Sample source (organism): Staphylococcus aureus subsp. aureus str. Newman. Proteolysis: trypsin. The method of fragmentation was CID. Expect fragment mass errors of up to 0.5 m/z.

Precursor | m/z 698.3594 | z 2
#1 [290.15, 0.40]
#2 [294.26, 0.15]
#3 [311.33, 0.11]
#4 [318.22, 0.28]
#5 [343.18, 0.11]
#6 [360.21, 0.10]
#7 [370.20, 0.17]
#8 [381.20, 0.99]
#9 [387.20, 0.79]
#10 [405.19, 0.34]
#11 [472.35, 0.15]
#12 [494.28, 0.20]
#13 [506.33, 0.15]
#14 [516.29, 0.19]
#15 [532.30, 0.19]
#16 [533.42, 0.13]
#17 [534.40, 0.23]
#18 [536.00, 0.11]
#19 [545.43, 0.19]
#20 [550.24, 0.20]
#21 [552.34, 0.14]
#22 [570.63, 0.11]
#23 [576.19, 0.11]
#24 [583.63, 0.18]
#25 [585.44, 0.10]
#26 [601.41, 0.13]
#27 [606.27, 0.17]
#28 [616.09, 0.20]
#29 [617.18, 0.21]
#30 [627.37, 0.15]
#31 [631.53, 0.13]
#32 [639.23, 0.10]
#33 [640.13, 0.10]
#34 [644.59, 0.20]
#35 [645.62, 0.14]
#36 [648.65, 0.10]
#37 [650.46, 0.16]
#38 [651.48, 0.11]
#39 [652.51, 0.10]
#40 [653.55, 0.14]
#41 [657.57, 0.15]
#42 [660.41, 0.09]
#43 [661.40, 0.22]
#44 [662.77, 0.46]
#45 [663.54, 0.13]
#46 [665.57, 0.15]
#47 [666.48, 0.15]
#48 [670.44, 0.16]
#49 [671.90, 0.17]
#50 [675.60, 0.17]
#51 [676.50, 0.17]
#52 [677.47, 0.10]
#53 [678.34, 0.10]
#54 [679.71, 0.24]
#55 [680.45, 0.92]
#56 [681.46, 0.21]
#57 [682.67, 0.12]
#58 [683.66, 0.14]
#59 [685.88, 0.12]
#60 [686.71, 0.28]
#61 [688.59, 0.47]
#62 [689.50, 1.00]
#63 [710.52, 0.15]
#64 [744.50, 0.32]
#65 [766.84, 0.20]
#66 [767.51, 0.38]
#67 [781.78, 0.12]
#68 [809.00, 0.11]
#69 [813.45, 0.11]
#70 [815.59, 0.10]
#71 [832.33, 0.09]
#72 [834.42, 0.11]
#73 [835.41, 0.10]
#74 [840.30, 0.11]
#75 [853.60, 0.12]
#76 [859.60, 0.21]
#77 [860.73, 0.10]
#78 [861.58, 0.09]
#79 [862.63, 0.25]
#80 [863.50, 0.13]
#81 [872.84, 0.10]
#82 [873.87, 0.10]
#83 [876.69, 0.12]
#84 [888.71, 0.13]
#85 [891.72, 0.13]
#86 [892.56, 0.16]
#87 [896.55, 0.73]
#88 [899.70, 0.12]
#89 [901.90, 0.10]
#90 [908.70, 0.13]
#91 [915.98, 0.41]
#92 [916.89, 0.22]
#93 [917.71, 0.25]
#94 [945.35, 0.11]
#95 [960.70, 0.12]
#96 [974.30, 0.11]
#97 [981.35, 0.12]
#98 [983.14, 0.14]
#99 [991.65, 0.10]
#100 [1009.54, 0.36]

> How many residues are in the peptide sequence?
12 residues.

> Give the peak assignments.
* 689.50 = parent-H2O^2
* 387.20 = b4 or y3
* 896.55 = y7
* 767.51 = y6
* 1009.54 = y8 or b9
* 710.52 = y5
* 472.35 = a5

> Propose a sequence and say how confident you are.
LAAMIEGC[Carbamidomethyl]YVLR
Estimated confidence: near certain, 99%